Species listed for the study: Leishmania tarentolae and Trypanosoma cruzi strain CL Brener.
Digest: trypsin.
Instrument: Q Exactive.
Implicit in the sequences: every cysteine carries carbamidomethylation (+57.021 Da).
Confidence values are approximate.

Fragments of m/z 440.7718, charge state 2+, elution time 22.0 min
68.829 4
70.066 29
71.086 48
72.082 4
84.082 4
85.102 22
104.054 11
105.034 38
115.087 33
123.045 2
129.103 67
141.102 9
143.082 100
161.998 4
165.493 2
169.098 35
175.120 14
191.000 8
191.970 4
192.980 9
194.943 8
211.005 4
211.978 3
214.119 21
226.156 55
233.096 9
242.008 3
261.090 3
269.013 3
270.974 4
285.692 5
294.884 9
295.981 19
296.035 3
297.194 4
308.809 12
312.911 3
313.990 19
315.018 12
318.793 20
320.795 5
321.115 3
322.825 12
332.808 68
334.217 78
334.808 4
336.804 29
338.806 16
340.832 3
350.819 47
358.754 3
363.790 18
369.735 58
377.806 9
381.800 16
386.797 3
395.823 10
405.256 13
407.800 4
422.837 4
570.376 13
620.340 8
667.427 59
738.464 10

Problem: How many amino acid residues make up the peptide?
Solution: Residues: 9.

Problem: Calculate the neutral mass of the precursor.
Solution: Using (m/z − 1.00728) × 2, the mass is 879.529 Da.

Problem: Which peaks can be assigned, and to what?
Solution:
175.120  y1 +R
570.376  y5
285.692  y5++
667.427  y6 +P
334.217  y6++
738.464  y7 +A
369.735  y7++
405.256  y8++ +A
143.082  b2 +AA
214.119  b3 +A
115.087  a2
297.194  internal-APK
70.066  Imm-P
72.082  Imm-V
84.082  Imm-K-NH3

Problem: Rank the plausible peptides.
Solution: AAAPKPAVR (firm, 98%)

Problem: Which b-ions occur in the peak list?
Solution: b2 and b3.

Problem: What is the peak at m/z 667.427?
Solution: The ion y6 gives the peak at m/z 667.427; it corresponds to the last 6 residues (PKPAVR), charge 1+.